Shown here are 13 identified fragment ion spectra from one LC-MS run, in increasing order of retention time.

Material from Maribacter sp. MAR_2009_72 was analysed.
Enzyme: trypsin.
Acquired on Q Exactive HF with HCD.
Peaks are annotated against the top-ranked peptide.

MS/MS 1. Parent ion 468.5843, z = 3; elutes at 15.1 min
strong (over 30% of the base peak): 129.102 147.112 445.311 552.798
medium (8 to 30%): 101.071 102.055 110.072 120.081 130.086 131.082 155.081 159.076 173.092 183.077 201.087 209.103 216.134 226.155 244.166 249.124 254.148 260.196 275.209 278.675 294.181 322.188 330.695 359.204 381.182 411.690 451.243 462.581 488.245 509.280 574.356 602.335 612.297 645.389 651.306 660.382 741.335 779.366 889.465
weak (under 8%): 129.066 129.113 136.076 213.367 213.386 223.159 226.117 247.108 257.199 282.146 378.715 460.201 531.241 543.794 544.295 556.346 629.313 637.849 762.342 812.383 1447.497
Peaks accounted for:
y(1) +K	147.112
y(2) +K	275.209
y(4) +GI	445.311
y(4) 2+	223.159
y(5) +E	574.356
y(6) +A	645.389
y(8) +DE	889.465
y(9) 2+ +K	509.280
y(10) 2+ +S	552.798
y(11) 2+ +V	602.335
y(12) 2+ +A	637.849
b(2) +EA	201.087
b(12) 2+	629.313
y(1)-H2O	129.102
y(1)-NH3	130.086
y(2)-H2O	257.199
y(5)-H2O	556.346
y(5)-H2O 2+	278.675
y(7)-H2O 2+	378.715
y(10)-H2O 2+	543.794
b(2)-H2O	183.077
b(3)-H2O	282.146
b(6)-H2O	612.297
b(7)-H2O	741.335
b(8)-H2O	812.383
a(1)	102.055
a(2)	173.092
precursor-H2O 3+	462.581
int(SK)	216.134
int(SKDE)	460.201
y(10)-H2O 2+ 13C	544.295
First choice: EAVSKDEAEGIKK
Estimated probability: 99%
Probably co-isolated: SAQYEPSR, 2+, precursor 469.22. Ions: b(2) 159.076, y(3) 359.204, y(4) 488.245, y(5) 651.306, y(6) 779.366

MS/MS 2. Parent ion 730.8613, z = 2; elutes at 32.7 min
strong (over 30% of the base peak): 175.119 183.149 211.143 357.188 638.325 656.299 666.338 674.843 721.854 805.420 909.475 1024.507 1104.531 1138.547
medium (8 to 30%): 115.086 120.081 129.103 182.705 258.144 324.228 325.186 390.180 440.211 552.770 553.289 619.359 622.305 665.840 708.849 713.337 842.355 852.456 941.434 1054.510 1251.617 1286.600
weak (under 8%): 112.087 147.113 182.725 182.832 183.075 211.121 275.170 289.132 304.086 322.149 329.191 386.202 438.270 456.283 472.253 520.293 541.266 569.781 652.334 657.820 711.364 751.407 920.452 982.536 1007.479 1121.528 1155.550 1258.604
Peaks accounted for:
y(1) +R	175.119
y(4) +LTM	520.293
y(5) +V	619.359
y(7) +GE	805.420
y(8) +D	920.452
y(9) +S	1007.479
y(10) +P	1104.531
y(10) 2+	552.770
y(12) 2+ +AR	666.338
b(3) +EAR	357.188
b(5) +PS	541.266
b(6) +D	656.299
b(8) +GE	842.355
b(9) +V	941.434
b(10) +L	1054.510
b(11) +T	1155.550
b(12) +M	1286.600
y(2)-NH3	289.132
y(3)-NH3	390.180
y(11)-NH3 2+	622.305
y(12)-NH3 2+	657.820
b(2)-H2O	183.075
b(11)-NH3	1138.547
b(11)-NH3 2+	569.781
a(3)	329.191
a(12)	1258.604
precursor-H2O 2+	721.854
imm R-NH3	112.087
First choice: EARPSDGEVLTMR
Estimated probability: 99%

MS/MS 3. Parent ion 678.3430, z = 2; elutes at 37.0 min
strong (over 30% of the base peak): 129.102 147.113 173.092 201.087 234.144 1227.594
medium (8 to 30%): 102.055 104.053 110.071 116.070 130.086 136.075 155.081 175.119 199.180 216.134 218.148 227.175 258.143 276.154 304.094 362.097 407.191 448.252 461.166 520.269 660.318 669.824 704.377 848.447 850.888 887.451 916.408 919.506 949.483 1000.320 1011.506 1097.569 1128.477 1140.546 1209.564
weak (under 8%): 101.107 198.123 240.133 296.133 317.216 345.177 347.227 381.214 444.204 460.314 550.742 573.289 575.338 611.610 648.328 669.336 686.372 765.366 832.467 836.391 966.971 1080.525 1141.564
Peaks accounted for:
y(1) +K	147.113
y(2) +E	276.154
y(3) +M	407.191
y(4) +L	520.269
y(5) +Q	648.328
y(6) 2+ +I	381.214
y(7) +S	848.447
y(8) +Y	1011.506
y(9) +E	1140.546
y(10) +S	1227.594
b(2) +KS	216.134
b(3) +E	345.177
b(7)	836.391
b(8) +L	949.483
b(9) +M	1080.525
b(10) +E	1209.564
y(1)-H2O	129.102
y(1)-NH3	130.086
y(2)-H2O	258.143
b(2)-H2O	198.123
a(1)	101.107
precursor-H2O 2+	669.336
precursor-NH3 2+	669.824
imm E	102.055
imm M	104.053
imm Y	136.075
First choice: KSEYSIQLMEK
Estimated probability: 90%
Probably co-isolated: AEMGDHDEDISKEDILSK, 3+, precursor 677.98. Ions: b(2) 201.087, y(2) 234.144, y(3) 347.227, y(5) 575.338, y(6) 704.377, y(7) 832.467, y(8) 919.506, b(9) 1000.320

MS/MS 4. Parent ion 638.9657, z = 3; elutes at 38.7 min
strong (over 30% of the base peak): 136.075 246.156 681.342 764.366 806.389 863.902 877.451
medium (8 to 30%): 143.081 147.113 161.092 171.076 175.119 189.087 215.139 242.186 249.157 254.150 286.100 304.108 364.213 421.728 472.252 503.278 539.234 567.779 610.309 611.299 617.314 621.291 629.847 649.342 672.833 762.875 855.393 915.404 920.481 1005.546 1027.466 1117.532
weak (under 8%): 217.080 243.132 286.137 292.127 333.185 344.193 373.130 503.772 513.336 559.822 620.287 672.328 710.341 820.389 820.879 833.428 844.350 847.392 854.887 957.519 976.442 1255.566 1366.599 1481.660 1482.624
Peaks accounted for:
y(1) +R	175.119
y(2) +A	246.156
y(4) +PE	472.252
y(6) 2+ +RV	364.213
y(7) 2+ +D	421.728
y(9) 2+ +YE	567.779
y(10) 2+ +V	617.314
y(11) 2+ +Q	681.342
y(12) 2+ +Y	762.875
y(13) 2+ +S	806.389
y(14) 2+ +D	863.902
b(2) +ST	189.087
y(9)-NH3	1117.532
y(11)-NH3 2+	672.833
y(14)-NH3 2+	855.393
b(2)-H2O	171.076
b(3)-H2O	286.100
a(2)	161.092
int(TD)	217.080
int(YQ)	292.127
imm Y	136.075
First choice: STDSYQVYEDRVPEAR
Estimated probability: 99%

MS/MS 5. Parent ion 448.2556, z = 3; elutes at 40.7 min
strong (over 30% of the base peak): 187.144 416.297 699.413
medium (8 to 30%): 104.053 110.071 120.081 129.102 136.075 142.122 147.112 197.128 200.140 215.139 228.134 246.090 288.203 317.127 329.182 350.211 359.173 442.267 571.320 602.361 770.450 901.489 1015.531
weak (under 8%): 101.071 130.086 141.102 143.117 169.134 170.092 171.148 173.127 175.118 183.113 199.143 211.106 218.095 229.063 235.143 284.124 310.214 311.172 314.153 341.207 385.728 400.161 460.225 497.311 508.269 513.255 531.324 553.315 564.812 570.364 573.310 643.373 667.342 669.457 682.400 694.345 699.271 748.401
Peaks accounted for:
y(1) +K	147.112
y(3) +LR	416.297
y(4) +D	531.324
y(5) +A	602.361
y(6) +P	699.413
y(6) 2+	350.211
y(7) +A	770.450
y(7) 2+	385.728
y(8) +M	901.489
y(9) +N	1015.531
y(9) 2+	508.269
y(10) 2+ +I	564.812
b(2) +IT	215.139
b(4) +IN	442.267
b(5) +M	573.310
y(1)-H2O	129.102
y(1)-NH3	130.086
y(3)-NH3 2+	200.140
y(6)-H2O 2+	341.207
b(2)-H2O	197.128
b(3)-H2O	310.214
a(2)	187.144
int(NM-CO)	218.095
int(IN)	228.134
int(NM)	246.090
int(PAD)	284.124
int(TIN-H2O)	311.172
int(NMA)	317.127
int(TIN)	329.182
int(INM)	359.173
imm M	104.053
First choice: ITINMAPADLRK
Estimated probability: 99%

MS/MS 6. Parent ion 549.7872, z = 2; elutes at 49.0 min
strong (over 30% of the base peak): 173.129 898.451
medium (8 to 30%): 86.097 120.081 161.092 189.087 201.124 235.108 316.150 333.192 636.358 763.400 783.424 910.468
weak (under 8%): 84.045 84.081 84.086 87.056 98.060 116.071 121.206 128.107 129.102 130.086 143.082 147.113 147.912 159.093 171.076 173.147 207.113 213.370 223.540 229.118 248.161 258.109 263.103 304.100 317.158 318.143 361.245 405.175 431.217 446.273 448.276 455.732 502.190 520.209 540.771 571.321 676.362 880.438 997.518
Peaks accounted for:
y(1) +K	147.113
y(2) +T	248.161
y(3) +L	361.245
y(4) +S	448.276
y(6) +ST	636.358
y(7) +F	783.424
y(8) +D	898.451
b(2) +SL	201.124
b(3) +D	316.150
y(1)-H2O	129.102
y(1)-NH3	130.086
y(8)-H2O	880.438
a(2)	173.129
int(ST-CO)	161.092
int(ST-H2O)	171.076
int(ST)	189.087
int(FS-CO)	207.113
int(LD)	229.118
int(FS)	235.108
int(DF)	263.103
imm K-NH3	84.081
imm L/I	86.097
imm F	120.081
First choice: SLDFSTSLTK
Estimated probability: 99%

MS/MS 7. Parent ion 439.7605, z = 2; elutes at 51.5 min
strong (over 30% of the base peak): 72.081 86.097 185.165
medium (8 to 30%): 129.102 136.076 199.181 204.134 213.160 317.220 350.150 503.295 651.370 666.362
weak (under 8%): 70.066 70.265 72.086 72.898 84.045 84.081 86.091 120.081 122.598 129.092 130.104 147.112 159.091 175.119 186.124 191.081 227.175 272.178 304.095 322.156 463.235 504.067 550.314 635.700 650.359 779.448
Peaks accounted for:
y(1) +K	147.112
y(2) +G	204.134
y(3) +L	317.220
y(4) +W	503.295
y(5) +Y	666.362
y(6) +I	779.448
b(2) +VI	213.160
y(1)-H2O	129.102
y(2)-H2O	186.124
a(2)	185.165
int(YW-CO)	322.156
int(YW)	350.150
int(IYW)	463.235
imm V	72.081
imm K-NH3	84.081
imm L/I	86.097
imm Y	136.076
imm W	159.091
y(1)-H2O 13C	130.104
First choice: VIYWLGK
Estimated probability: 98%

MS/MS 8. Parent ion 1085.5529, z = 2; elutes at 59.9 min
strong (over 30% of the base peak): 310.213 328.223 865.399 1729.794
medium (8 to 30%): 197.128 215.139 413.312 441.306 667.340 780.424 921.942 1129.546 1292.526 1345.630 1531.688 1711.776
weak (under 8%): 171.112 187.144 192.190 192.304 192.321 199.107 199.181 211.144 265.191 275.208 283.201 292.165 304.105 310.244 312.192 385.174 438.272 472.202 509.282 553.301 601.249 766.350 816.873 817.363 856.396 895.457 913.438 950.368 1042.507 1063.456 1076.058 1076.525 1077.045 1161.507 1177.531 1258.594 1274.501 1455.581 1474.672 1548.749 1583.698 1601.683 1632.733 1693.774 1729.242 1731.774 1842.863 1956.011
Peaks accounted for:
y(2) +KK	275.208
y(3) +Y	438.272
y(4) +D	553.301
y(5) +N	667.340
y(6) +I	780.424
y(7) +D	895.457
y(8) +F	1042.507
y(9) +S	1129.546
y(10) +E	1258.594
y(11) +S	1345.630
y(12) +E	1474.672
y(13) +G	1531.688
y(13) 2+	766.350
y(14) +T	1632.733
y(14) 2+	816.873
y(15) +P	1729.794
y(15) 2+	865.399
y(16) +L	1842.863
y(16) 2+	921.942
b(2) +IT	215.139
b(3) +L	328.223
b(4) +L	441.306
y(15)-H2O	1711.776
y(15)-H2O 2+	856.396
y(16)-NH3 2+	913.438
b(2)-H2O	197.128
b(3)-H2O	310.213
a(2)	187.144
a(4)	413.312
precursor-NH3 2+	1077.045
int(PT-CO)	171.112
int(PT)	199.107
int(LP)	211.144
int(YK)	292.165
int(LPT)	312.192
int(PTGE)	385.174
int(PTGES)	472.202
int(PTGESE)	601.249
First choice: ITLLPTGESESFDINDYKK
Estimated probability: 99%

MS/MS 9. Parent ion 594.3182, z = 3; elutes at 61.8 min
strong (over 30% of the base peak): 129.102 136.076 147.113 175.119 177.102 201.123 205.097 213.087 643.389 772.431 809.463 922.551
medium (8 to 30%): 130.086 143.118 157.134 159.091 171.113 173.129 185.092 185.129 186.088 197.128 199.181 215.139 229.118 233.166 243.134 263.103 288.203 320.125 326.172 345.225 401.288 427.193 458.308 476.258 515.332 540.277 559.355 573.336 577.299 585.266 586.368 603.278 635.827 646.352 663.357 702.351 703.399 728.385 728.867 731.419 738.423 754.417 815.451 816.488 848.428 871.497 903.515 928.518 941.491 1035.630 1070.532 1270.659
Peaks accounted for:
y(1) +K	147.113
y(6)	738.423
y(7) +A	809.463
y(8) +L	922.551
y(9) +I	1035.630
y(13) 2+	731.419
b(2) +GF	205.097
b(3) +D	320.125
b(12)	1270.659
y(1)-H2O	129.102
y(1)-NH3	130.086
a(2)	177.102
int(PTNN)	427.193
int(PTNNI)	540.277
First choice: GFDPTNNILANINHIK
Estimated probability: 99%

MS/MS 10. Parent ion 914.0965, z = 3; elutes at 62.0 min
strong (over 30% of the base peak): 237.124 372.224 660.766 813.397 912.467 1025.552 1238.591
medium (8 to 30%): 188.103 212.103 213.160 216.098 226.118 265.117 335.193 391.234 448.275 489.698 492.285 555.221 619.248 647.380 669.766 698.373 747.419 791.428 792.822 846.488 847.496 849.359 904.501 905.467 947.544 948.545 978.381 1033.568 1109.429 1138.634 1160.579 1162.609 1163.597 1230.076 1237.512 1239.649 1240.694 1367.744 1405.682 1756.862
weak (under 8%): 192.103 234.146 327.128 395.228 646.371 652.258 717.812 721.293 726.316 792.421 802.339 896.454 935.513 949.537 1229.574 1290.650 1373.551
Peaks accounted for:
y(2) +SK	234.146
y(3) +T	335.193
y(4) +I	448.275
y(6) +SY	698.373
y(7) +D	813.397
y(8) +V	912.467
y(9) +L	1025.552
y(10) +L	1138.634
y(12) +QT	1367.744
y(21) 2+	1238.591
b(2) +TY	265.117
b(11)	1373.551
y(21)-H2O 2+	1229.574
y(21)-NH3 2+	1230.076
b(13)-H2O 2+	792.822
b(14)-H2O 2+	849.359
a(2)	237.124
int(PN)	212.103
int(LV)	213.160
int(PND)	327.128
int(PNDEHQ)	721.293
First choice: TYPNDEHQQEMQTLLVDSYITSK
Estimated probability: 90%

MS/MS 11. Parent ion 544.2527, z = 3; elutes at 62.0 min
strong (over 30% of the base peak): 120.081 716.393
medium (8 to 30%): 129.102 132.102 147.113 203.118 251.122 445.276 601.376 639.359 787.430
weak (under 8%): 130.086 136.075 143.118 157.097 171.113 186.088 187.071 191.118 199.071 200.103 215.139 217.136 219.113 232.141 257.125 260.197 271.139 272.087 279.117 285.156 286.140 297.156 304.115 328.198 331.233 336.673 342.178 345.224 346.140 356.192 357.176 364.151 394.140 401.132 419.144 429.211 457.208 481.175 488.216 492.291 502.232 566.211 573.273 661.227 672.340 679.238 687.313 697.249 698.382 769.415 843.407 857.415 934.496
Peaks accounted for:
y(1) +K	147.113
y(2) +L	260.197
y(3) +A	331.233
y(4) +N	445.276
y(7) +DGV	716.393
y(8) +A	787.430
y(9) +F	934.496
b(2) +FM	279.117
b(3) +D	394.140
b(4) +S	481.175
b(6) +SE	697.249
y(1)-H2O	129.102
y(1)-NH3	130.086
y(7)-H2O	698.382
y(8)-H2O	769.415
b(6)-H2O	679.238
a(2)	251.122
int(GV)	157.097
int(NA)	186.088
int(AD)	187.071
int(FA-CO)	191.118
int(FA)	219.113
int(GVN)	271.139
int(VNA)	285.156
int(SSE)	304.115
int(GVNA)	342.178
int(SEF-H2O)	346.140
int(SEF)	364.151
imm F	120.081
First choice: FMDSSEFADGVNALK
Estimated probability: 99%
Probably co-isolated: VADAMLAQGVI, 2+, precursor 544.30. Ions: y(1) 132.102, b(2) 171.113, b(3) 286.140, b(4) 357.176, b(5) 488.216, b(7) 672.340, b(9) 857.415

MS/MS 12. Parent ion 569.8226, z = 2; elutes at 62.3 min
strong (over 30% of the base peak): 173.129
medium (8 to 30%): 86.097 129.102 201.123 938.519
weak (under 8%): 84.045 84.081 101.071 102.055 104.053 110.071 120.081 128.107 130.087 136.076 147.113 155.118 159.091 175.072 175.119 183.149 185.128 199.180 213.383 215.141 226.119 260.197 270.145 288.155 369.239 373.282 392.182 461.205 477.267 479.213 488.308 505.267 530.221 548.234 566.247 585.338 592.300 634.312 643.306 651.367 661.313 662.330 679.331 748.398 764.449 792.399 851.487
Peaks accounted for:
y(1) +K	147.113
y(2) +I	260.197
y(3) +L	373.282
y(4) +D	488.308
y(5) +Y	651.367
y(6) +L	764.449
y(7) +S	851.487
y(8) +S	938.519
b(2) +TV	201.123
b(3) +S	288.155
y(1)-H2O	129.102
y(1)-NH3	130.087
b(3)-H2O	270.145
a(2)	173.129
int(SS)	175.072
int(LYD)	392.182
int(SLYD)	479.213
int(LYDL)	505.267
imm K-NH3	84.081
imm L/I	86.097
imm Y	136.076
First choice: TVSSLYDLIK
Estimated probability: 99%

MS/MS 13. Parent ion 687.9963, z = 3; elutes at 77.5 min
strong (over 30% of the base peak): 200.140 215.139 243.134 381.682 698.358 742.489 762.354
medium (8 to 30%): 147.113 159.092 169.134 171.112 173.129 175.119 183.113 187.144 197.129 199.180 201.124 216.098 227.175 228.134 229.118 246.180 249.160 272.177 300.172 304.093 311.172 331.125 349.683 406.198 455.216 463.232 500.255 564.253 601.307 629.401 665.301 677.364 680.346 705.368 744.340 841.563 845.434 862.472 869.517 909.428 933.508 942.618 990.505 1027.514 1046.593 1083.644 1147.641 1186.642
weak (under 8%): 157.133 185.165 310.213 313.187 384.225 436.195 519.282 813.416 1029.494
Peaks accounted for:
y(1) +R	175.119
y(3) +NM(+15.99)	436.195
y(4) +Q	564.253
y(5) +T	665.301
y(6) +P	762.354
y(6) 2+	381.682
y(7) +F	909.428
y(7) 2+	455.216
b(2) +LE	243.134
b(3) +Y	406.198
b(4) +I	519.282
b(5) +W	705.368
b(8) +LDG	990.505
y(4)-CH4SO	500.255
y(5)-CH4SO	601.307
y(6)-CH4SO	698.358
y(6)-H2O	744.340
y(6)-CH4SO 2+	349.683
a(2)	215.139
a(5)	677.364
int(YIW)	463.232
imm W	159.092
First choice: LEYIWLDGYFPTQNM(+15.99)R
Estimated probability: 99%